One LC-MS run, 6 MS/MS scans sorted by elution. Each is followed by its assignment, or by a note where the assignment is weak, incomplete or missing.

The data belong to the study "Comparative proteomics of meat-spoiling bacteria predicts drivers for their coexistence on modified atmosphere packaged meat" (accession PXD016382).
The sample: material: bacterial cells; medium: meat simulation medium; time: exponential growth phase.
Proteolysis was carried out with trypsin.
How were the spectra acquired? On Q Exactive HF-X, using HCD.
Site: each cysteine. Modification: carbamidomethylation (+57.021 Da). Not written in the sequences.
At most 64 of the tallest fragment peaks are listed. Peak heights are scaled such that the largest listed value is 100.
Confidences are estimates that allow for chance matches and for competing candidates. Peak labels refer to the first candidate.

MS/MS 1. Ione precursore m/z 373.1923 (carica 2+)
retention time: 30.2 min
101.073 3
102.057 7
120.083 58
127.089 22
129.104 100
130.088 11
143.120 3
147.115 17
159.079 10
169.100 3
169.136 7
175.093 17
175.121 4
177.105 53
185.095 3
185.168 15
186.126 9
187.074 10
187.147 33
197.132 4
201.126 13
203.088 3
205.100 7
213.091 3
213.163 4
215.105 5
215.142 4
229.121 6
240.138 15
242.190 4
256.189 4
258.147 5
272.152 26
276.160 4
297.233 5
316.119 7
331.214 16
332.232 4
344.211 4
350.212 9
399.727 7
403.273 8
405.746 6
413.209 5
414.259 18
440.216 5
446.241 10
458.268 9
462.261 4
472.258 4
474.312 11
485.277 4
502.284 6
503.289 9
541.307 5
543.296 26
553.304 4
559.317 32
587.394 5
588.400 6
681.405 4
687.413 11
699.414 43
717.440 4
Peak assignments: y5^2+ (272.152) | y5 (543.296) | a2 (175.093) | y3 (331.214) | y4 (446.241) | y1 (175.121) | b2 (203.088)
Peptide matches:
1. AMPDVGR | 0.35
Another precursor seems to contribute: IVDAEIAAGKK (3+, m/z 372.23): y1 (147.115) | b2 (213.163) | y3 (332.232) | y4 (403.273) | y5 (474.312) | y6 (587.394)

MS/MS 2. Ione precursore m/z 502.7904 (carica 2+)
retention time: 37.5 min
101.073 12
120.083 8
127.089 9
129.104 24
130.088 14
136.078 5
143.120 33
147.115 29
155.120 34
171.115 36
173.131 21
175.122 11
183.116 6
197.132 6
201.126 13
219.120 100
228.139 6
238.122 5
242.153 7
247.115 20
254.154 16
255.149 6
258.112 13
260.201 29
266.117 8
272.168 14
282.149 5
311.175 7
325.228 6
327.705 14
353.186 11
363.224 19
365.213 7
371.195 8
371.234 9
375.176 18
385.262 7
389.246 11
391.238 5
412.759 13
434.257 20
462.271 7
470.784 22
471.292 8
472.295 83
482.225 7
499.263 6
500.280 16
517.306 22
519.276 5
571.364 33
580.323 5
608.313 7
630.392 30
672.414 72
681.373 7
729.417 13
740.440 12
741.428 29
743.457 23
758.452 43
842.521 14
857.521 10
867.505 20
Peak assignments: a2 (219.120) | y7 (758.452) | y5 (630.392) | y1 (147.115) | y7-17 (741.428) | precursor-64^2+ (470.784) | y4 (517.306) | b2 (247.115) | b4 (375.176) | y4-17 (500.280) | y1-17 (130.088) | y8 (857.521)
Peptide matches:
1. M[+15.9949]VAGLNQKK | 0.70

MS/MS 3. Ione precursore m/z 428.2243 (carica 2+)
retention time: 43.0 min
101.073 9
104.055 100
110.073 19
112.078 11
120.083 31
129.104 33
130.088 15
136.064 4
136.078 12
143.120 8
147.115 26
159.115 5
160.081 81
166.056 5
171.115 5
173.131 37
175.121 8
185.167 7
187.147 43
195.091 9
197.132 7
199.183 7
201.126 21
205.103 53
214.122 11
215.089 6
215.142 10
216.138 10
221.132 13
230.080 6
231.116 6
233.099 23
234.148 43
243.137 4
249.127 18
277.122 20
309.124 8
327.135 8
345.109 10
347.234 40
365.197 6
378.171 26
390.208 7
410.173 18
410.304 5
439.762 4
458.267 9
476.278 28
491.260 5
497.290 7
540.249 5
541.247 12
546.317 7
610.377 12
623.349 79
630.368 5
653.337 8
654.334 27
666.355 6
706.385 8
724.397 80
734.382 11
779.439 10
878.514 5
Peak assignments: immonium M (104.055) | y6 (724.397) | y5 (623.349) | a2 (205.103) | y2 (234.148) | y3 (347.234) | internal LS-28 (173.131) | y1-18 (129.104) | immonium F (120.083) | y4 (476.278) | y1 (147.115) | internal TFE (378.171) | b2 (233.099) | internal LS (201.126) | internal FE (277.122) | internal TF (249.127) | y1-17 (130.088) | internal TF-28 (221.132) | internal EL-28 (215.142) | y2-18 (216.138) | y4-18 (458.267) | y6-18 (706.385) | internal FEL (390.208) | internal TF-18 (231.116) | b2-18 (215.089) | internal TFEL (491.260) | internal EL (243.137)
Peptide matches:
1. MTFELSK | 0.98
Formula: C38H62N8O12S
Precursor mass error: +15.5 ppm
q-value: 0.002
Order not fixed by the main ion series: none

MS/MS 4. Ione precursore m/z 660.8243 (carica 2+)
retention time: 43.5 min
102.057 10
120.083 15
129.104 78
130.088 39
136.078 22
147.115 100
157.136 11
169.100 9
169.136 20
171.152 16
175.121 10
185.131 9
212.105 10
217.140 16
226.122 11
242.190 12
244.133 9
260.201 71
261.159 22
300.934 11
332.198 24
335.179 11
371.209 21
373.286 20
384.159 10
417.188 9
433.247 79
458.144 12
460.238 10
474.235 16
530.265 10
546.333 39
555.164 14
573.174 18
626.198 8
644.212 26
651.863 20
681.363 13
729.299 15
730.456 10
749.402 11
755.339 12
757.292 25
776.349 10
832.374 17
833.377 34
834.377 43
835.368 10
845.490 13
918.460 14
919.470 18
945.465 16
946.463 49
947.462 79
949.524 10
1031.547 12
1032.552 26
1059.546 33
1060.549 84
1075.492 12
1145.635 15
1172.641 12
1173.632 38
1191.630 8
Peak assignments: none made
Peptide matches: unassigned

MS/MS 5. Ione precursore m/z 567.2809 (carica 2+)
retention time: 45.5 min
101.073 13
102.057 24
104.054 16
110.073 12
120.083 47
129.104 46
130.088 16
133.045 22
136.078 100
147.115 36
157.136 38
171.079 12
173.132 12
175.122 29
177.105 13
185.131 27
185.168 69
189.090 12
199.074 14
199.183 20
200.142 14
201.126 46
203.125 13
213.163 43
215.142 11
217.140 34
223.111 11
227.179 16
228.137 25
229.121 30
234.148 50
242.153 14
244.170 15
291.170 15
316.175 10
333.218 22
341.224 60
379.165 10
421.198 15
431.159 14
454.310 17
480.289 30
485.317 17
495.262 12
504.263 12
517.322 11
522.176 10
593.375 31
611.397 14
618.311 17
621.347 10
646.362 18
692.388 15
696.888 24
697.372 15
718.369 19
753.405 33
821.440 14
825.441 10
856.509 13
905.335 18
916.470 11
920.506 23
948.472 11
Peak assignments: none made
Peptide matches: no peptide assigned

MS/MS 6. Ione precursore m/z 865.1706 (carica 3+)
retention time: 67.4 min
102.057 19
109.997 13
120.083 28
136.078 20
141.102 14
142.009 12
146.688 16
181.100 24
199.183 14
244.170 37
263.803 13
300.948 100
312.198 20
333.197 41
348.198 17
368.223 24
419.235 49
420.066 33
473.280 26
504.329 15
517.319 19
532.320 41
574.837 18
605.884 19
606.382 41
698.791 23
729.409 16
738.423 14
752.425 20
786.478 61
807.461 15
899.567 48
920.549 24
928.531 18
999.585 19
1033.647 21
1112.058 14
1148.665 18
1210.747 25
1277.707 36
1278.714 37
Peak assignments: none made
Peptide matches: not identified